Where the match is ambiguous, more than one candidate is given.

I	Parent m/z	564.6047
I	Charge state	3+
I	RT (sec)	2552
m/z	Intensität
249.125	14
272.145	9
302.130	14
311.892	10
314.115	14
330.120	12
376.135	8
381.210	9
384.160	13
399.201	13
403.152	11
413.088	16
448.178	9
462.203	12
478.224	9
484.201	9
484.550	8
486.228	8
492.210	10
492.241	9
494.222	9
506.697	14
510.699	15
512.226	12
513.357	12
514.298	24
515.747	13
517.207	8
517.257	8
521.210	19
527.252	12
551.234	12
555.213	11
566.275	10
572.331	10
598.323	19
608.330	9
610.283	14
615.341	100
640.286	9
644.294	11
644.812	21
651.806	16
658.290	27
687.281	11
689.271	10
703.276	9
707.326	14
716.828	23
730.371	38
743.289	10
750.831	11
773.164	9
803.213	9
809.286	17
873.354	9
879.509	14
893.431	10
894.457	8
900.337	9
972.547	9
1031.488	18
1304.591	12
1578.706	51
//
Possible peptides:
1) IFEGNTHYDTPEIR 45%
2) IFEGNTHYDTPELR 45%
3) LFEGNTHYDTPELR 10%
The sequence fits with Ile and with Leu.
Precursor neutral mass: 1690.792 Da
Identified fragments (best match):
448.178 → int(FEGN)
514.298 → y4
515.747 → y8(2+)
566.275 → y9(2+)
598.323 → y5-NH3
615.341 → y5
644.294 → b6-H2O
651.806 → y11(2+)
707.326 → y12-H2O(2+)
730.371 → y6
750.831 → b13-NH3(2+)
893.431 → y7
1578.706 → y13

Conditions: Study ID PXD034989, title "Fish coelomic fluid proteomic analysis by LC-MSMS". Proteins were digested with trypsin. Note that the instrument was timsTOF Pro.